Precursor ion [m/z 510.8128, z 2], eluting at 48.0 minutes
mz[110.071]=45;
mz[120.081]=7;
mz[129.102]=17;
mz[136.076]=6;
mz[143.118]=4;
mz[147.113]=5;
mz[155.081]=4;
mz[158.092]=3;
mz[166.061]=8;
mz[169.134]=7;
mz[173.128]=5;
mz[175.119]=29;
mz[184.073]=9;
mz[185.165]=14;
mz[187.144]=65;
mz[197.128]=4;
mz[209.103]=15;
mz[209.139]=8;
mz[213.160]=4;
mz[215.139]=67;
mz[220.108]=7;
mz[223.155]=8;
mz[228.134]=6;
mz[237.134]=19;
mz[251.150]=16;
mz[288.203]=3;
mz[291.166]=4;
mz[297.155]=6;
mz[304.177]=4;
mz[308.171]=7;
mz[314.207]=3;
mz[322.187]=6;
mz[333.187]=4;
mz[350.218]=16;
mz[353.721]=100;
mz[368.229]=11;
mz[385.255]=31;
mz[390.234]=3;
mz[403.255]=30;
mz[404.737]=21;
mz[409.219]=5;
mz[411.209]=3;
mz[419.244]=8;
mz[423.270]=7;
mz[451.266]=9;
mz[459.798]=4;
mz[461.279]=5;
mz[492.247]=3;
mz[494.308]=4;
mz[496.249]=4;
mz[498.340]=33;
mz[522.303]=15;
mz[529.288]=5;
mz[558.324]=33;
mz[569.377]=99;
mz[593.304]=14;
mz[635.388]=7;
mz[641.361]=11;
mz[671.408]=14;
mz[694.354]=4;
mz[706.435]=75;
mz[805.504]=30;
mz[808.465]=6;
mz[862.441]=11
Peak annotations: 147.113 = y1+ | 291.166 = y3+ | 390.234 = y4+ | 558.324 = y6+ | 671.408 = y7+ | 808.465 = y8+ | 404.737 = y8++ | 213.160 = b2+ | 350.218 = b3+ | 129.102 = y1-H2O+ | 185.165 = a2+ | 110.071 = imm(H)
Top candidate: VLHLPAVGSK (high)
Formula: C47H81N13O12
Theoretical neutral mass: 1019.6128 Da
Precursor mass error: -1.7 ppm
Share of listed intensity explained: 17%
Backbone bonds with an ion: 6 of 9
Source protein: Phosphoribosylformylglycinamidine synthase (A0A0F7SFA4)
Protein positions: 754-763
Protein's organism: Phaffia rhodozyma
Precursor neutral mass: 1019.611 Da
Likely interfering peptide: TLVHAIPIR, charge 2, m/z 510.32; its peaks: 175.119 = y1+ | 215.139 = b2+ | 288.203 = y2+ | 314.207 = b3+ | 385.255 = y3+ | 451.266 = b4+ | 498.340 = y4+ | 522.303 = b5+ | 569.377 = y5+ | 635.388 = b6+ | 706.435 = y6+ | 805.504 = y7+

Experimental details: The biological source of the sample is Phaffia rhodozyma. Conditions of this sample: strain: CBS 6938; material: cells; time: 12 h culture; extract: K-ε-GG ubiquitin remnant peptide enrichment. The digest was prepared with trypsin. Instrument and fragmentation method: Q Exactive HF-X, HCD.